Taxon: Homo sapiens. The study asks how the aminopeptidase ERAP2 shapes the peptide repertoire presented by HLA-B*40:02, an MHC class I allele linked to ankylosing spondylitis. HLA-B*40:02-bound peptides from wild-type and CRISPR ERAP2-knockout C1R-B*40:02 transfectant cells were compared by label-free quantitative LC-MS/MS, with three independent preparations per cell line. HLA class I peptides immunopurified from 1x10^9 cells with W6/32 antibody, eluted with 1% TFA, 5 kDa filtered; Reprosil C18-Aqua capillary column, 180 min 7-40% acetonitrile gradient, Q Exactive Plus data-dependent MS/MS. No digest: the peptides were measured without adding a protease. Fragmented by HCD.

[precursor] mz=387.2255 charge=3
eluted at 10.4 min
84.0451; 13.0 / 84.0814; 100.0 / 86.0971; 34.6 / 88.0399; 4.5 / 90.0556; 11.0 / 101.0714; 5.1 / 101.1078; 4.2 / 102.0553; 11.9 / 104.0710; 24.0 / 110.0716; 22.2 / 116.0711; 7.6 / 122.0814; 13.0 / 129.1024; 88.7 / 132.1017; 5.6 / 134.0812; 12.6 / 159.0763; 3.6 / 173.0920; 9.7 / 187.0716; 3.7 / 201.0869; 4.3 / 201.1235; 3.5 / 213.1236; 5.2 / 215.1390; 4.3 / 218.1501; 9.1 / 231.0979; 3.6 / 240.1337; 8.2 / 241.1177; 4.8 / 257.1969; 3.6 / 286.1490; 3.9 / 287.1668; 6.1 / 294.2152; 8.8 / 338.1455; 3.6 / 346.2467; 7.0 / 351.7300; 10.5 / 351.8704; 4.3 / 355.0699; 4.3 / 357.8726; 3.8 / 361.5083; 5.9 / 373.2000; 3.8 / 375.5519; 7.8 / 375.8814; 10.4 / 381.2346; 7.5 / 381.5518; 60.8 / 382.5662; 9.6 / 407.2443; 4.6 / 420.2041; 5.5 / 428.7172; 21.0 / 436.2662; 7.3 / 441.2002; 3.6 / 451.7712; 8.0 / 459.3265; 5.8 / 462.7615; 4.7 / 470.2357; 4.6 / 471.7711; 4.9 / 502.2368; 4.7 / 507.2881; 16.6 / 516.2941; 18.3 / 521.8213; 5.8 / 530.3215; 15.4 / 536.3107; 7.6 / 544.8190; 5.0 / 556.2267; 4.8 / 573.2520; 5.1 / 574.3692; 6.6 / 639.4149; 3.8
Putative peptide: KEAEDKIKKA
ID confidence: strong
Calculated mass: 1158.6608 Da; Precursor error: -5.3 ppm; Explained intensity: 50%; Cleavages seen: 8 of 9; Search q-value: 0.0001; Protein: 5'-3' exoribonuclease 1 (XRN1, Q8IZH2); Location: 106-115; Species: Homo sapiens; Precursor neutral mass: 1158.655 Da; Stretches of unproven order: A3-E4
Ions assigned:
84.0451  Imm-E-H2O
84.0814  Imm-K-NH3
86.0971  Imm-L/I
88.0399  Imm-D
90.0556  y1
101.1078  a1
102.0553  Imm-E
201.1235  y2-NH3
218.1501  y2
240.1337  b2-H2O
241.1177  b2-NH3
294.2152  y5 2+
346.2467  y3
351.7300  y6 2+
381.5518  prec-NH3 3+
407.2443  y7-H2O 2+
441.2002  b4-NH3
451.7712  y8 2+
459.3265  y4
462.7615  b8-H2O 2+
471.7711  b8 2+
507.2881  y9-H2O 2+
516.2941  y9 2+
556.2267  b5-NH3
573.2520  b5